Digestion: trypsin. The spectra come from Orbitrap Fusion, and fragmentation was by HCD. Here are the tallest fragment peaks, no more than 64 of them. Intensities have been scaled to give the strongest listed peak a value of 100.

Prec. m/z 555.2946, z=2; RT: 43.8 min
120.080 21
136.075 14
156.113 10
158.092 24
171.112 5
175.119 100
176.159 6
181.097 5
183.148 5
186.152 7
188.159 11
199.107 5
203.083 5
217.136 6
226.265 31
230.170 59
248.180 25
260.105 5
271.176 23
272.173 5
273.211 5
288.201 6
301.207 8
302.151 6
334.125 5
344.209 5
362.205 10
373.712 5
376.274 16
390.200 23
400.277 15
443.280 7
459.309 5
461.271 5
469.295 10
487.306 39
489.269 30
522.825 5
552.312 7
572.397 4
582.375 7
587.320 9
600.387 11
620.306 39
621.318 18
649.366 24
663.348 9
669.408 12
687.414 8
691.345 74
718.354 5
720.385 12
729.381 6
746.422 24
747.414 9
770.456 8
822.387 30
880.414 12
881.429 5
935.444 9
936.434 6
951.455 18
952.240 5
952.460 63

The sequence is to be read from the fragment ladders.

The precursor appears at m/z 555.2946 with charge 2+; its neutral mass is 1108.575 Da.

y ladder, read from the C-terminal end, beginning with water plus a proton (19.018):
y1 175.119: +156.101 = R
y2 288.201: +113.082 = L/I
y(n) 621.318: +333.117 = a gap that fits M(+15.99) + W (order open)
y(n) 720.385: +99.067 = V
Remaining mass between the last y ion and MH+: 389.20 = C(+57.02) with the terminal +229.16

The b series is read from the N-terminus and starts from a proton (1.007):
b1 390.200: +389.193 = C(+57.02) with the terminal +229.16
b2 489.269: +99.069 = V
b3 620.306: +131.037 = M
b4 691.345: +71.039 = A
b5 822.387: +131.042 = M
MH+ - H2O - last b ion: 269.18 = a gap that fits L/I + R (order open)

The matched sequence, [TMT6plex]-C[Carbamidomethyl]VMAMLR, has a theoretical mass of 1108.576 Da. Note that the steps do not separate L from I.

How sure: 99%
Peak identities: 158.092 = y1-NH3; 175.119 = y1; 230.170 = tag ion; 271.176 = y2-NH3; 288.201 = y2; 302.151 = int VMA; 334.125 = int MAM; 362.205 = a1; 390.200 = b1; 461.271 = a2; 489.269 = b2; 620.306 = b3; 621.318 = y5; 663.348 = a4; 691.345 = b4; 720.385 = y6; 822.387 = b5